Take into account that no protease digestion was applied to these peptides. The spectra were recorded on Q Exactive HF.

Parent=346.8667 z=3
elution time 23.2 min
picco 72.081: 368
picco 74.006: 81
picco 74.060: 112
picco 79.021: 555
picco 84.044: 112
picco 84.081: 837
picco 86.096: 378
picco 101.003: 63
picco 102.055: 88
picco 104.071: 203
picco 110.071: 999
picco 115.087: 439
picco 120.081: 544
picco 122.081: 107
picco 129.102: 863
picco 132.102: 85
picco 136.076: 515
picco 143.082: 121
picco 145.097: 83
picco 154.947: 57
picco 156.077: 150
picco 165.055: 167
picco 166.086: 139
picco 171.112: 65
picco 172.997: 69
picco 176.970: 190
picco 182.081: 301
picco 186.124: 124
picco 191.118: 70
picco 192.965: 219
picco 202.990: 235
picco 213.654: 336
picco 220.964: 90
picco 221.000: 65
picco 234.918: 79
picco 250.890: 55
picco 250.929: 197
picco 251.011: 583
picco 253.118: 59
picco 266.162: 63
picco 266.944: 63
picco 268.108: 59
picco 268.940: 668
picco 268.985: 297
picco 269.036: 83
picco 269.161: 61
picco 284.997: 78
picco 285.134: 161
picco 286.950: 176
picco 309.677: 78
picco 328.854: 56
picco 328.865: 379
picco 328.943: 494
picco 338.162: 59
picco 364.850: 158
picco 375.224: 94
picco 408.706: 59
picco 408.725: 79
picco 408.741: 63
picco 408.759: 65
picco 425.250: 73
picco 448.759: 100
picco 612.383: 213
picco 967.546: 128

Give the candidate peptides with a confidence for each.
  AAFHKKSHL	0.99

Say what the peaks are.
84.081 is imm(K-NH3), 86.096 is imm(L/I), 110.071 is imm(H), 115.087 is a2, 120.081 is imm(F), 132.102 is y1, 143.082 is b2, 269.161 is y2, 375.224 is y6²⁺, 448.759 is y7²⁺, 612.383 is y5, 967.546 is y8